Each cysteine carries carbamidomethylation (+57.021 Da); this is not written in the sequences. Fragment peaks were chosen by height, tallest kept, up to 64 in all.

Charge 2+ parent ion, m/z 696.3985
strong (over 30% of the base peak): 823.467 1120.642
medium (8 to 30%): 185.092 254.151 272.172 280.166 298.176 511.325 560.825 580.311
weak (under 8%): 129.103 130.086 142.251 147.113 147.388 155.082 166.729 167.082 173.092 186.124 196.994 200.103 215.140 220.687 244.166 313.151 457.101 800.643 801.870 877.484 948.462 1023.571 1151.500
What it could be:
- ATVPSIPNTPVAPK: 0.99
PTMs: none
Chemical formula: C63H106N16O19
Calculated monoisotopic mass: 1390.7820 Da
Mass error: +0.3 ppm
Backbone bonds with an ion: 7 of 13
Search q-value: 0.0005
Protein: Uncharacterized protein LOC113503658 (LOC113503658, A0A7E5WMB6)
Location: 326-339
Taxon: Trichoplusia ni
Observed mass: 1390.782 Da
Order not fixed by the main ion series: A1-T2, S5-I6, P7-T9, P10-A12
Annotated peaks: y1-H2O (129.103) | y1-NH3 (130.086) | y1 (147.113) | b2-H2O (155.082) | internal PS-H2O (167.082) | b2 (173.092) | internal PS (185.092) | y2 (244.166) | b3-H2O (254.151) | y3-NH3 (298.176) | internal PNT (313.151) | y5 (511.325) | y11++ (560.825) | internal PNTPVA (580.311) | y8 (823.467) | y10 (1023.571) | y11 (1120.642)

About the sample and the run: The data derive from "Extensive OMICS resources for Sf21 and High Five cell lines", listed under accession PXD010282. Species listed for the study: Spodoptera frugiperda and Trichoplusia ni. Sample conditions: strain: High Five; material: cells; extract: tryptic peptides, high pH reversed-phase prefractionated; method: MaxQuant Andromeda peak list, HCD FTMS. enzyme=trypsin. Note that fragments of known charge are reported as if singly charged.